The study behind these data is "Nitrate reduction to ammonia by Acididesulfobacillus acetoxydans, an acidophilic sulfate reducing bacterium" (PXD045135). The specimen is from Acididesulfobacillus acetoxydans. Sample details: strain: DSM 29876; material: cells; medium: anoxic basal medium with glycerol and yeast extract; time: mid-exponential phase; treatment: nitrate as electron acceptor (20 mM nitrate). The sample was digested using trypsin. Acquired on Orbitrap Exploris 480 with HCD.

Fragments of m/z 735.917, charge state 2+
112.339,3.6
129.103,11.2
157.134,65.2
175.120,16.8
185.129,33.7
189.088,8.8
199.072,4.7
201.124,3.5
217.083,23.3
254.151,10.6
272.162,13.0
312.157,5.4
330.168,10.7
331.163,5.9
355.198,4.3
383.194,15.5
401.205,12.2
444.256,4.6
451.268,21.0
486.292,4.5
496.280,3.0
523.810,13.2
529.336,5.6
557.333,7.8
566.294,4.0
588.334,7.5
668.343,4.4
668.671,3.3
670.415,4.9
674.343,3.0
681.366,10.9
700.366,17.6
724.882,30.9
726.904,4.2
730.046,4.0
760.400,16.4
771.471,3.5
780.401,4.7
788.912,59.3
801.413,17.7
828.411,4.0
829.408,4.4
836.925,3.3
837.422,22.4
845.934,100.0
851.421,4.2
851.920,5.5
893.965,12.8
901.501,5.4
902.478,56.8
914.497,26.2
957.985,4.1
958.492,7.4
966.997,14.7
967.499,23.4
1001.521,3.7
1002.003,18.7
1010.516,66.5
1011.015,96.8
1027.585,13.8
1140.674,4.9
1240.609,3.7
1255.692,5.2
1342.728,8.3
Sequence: KSDLILTPAEVER (confidence 0.90)
Mods: none; Elemental formula: C64H111N17O22; Calculated mass: 1469.8090 Da; Matched intensity: 14%; Taxon: Acididesulfobacillus acetoxydans; Order not shown by the fragments: P8-E12
Fragment annotation:
| m/z | ion |
|---|---|
| 914.497 | y8 |
| 801.413 | y7 |
| 700.366 | y6 |
| 175.120 | y1 |
| 1027.585 | y9 |
| 1342.728 | y12 |
| 557.333 | b5 |
| 331.163 | b3 |
| 529.336 | a5 |
| 1255.692 | y11 |
| 1140.674 | y10 |
| 670.415 | b6 |
| 726.904 | parent-H2O^2+ |
| 771.471 | b7 |
Likely interfering peptide: ALSELNGASGEEKPVRDYLR (3+), giving b2 185.129, b3 272.162, b4 401.205, y3 451.268, y4 566.294